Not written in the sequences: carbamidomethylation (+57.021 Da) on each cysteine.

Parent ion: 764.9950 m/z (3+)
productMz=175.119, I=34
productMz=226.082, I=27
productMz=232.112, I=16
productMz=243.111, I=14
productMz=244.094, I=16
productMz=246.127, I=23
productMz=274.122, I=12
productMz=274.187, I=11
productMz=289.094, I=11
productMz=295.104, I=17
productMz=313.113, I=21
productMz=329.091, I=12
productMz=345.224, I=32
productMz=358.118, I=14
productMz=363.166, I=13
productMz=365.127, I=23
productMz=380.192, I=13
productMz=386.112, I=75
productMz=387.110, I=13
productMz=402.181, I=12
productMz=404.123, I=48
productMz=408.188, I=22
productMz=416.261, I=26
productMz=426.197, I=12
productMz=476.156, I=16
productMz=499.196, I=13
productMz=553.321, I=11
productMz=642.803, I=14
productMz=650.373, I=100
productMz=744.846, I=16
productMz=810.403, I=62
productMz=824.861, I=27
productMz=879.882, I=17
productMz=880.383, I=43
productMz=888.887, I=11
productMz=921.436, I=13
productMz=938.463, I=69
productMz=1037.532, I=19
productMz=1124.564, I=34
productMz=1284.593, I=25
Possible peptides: {"ENCIQCGFCSVQCPHAAVR": "confident, 99%"}
Mods: only the fixed ones | Chemical formula: C92H145N31O30S4 | Precursor error: -1.1 ppm | Cleavages seen: 16 of 18 | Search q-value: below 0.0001 | Protein's organism: Giardia duodenalis | Neutral mass: 2291.963 Da | Stretches of unproven order: E1-N2, G7-F8
Assignments:
productMz=175.119, I=34, id=y1
productMz=226.082, I=27, id=b2-H2O
productMz=232.112, I=16, id=?
productMz=243.111, I=14, id=?
productMz=244.094, I=16, id=b2
productMz=246.127, I=23, id=int. CI-CO
productMz=274.122, I=12, id=int. CI
productMz=274.187, I=11, id=y2
productMz=289.094, I=11, id=int. QC
productMz=295.104, I=17, id=?
productMz=313.113, I=21, id=?
productMz=329.091, I=12, id=?
productMz=345.224, I=32, id=y3
productMz=358.118, I=14, id=?
productMz=363.166, I=13, id=?
productMz=365.127, I=23, id=int. CGF
productMz=380.192, I=13, id=?
productMz=386.112, I=75, id=b3-H2O
productMz=387.110, I=13, id=?
productMz=402.181, I=12, id=int. CIQ
productMz=404.123, I=48, id=b3
productMz=408.188, I=22, id=?
productMz=416.261, I=26, id=y4
productMz=426.197, I=12, id=?
productMz=476.156, I=16, id=?
productMz=499.196, I=13, id=b4-H2O
productMz=553.321, I=11, id=y5
productMz=642.803, I=14, id=y11^2
productMz=650.373, I=100, id=y6
productMz=744.846, I=16, id=y13^2
productMz=810.403, I=62, id=y7
productMz=824.861, I=27, id=y14^2
productMz=879.882, I=17, id=y15-H2O^2
productMz=880.383, I=43, id=y15-NH3^2
productMz=888.887, I=11, id=y15^2
productMz=921.436, I=13, id=y8-NH3
productMz=938.463, I=69, id=y8
productMz=1037.532, I=19, id=y9
productMz=1124.564, I=34, id=y10
productMz=1284.593, I=25, id=y11

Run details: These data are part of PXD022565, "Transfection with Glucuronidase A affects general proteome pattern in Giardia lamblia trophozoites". Source species: Giardia duodenalis assemblage B. Recorded for this sample: strain: WBC6; material: trophozoites; genotype: wild type (untransfected); medium: modified TYI-S-33. Protease used: trypsin. Peptides were fragmented with HCD and the spectra were recorded on Q Exactive HF.